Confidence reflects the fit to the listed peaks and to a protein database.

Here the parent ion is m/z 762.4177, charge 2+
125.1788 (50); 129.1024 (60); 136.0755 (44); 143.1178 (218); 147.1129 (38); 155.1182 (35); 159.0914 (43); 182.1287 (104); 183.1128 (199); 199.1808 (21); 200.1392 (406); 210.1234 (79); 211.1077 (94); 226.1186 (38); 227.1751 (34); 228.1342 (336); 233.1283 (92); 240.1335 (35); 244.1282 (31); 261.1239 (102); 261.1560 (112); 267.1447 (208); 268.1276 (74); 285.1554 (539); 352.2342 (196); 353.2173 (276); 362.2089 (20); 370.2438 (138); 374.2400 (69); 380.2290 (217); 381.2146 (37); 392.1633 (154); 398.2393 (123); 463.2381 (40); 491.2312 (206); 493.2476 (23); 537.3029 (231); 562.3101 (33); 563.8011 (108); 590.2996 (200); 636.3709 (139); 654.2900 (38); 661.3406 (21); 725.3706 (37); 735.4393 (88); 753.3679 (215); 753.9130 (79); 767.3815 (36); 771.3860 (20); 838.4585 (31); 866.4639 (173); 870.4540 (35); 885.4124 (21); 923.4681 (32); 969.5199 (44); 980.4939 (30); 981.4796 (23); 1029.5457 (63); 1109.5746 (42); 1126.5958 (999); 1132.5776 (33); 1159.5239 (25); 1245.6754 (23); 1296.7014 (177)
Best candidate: QVGIPYMVVYLNK - 0.85; alternatively QVGIPFM(ox)VVYLNK - 0.15
More than one peptide fits the precursor and some of the fragments.
Modifications: none
Theoretical neutral mass: 1522.8218 Da
Mass error: -0.6 ppm
Intensity explained: 75%
Bond coverage: 10 of 12
Protein: Elongation factor Tu (tuf1, A1B002)
Neutral mass: 1522.821 Da
Residues whose order the peaks leave open: Q1-V2, Y6-M7
Peak labels, assuming the first: 129.1024 [y1-H2O]; 136.0755 [immonium Y]; 147.1129 [y1]; 200.1392 [a2]; 210.1234 [b2-H2O]; 211.1077 [b2-NH3]; 228.1342 [b2]; 233.1283 [PY-CO internal]; 244.1282 [y2-NH3]; 261.1239 [PY internal]; 261.1560 [y2]; 267.1447 [b3-H2O]; 268.1276 [b3-NH3]; 285.1554 [b3]; 362.2089 [VVY internal]; 370.2438 [a4]; 374.2400 [y3]; 380.2290 [b4-H2O]; 381.2146 [b4-NH3]; 392.1633 [PYM internal]; 398.2393 [b4]; 491.2312 [PYMV internal]; 493.2476 [YMVV internal]; 537.3029 [y4]; 563.8011 [y9++]; 590.2996 [PYMVV internal]; 636.3709 [y5]; 735.4393 [y6]; 753.3679 [PYMVVY internal]; 771.3860 [b7-H2O]; 870.4540 [b8-H2O]; 969.5199 [b9-H2O]; 1029.5457 [y8]; 1109.5746 [y9-NH3]; 1126.5958 [y9]; 1132.5776 [b10-H2O]; 1245.6754 [b11-H2O]; 1296.7014 [y11]

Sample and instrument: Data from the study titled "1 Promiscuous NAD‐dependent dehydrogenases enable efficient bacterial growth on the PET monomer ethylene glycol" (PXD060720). Origin (species): Paracoccus denitrificans SD1. Sample conditions: material: cells. The protein sample was treated with trypsin for digestion. Spectra were recorded on Orbitrap Exploris 480 using HCD fragmentation.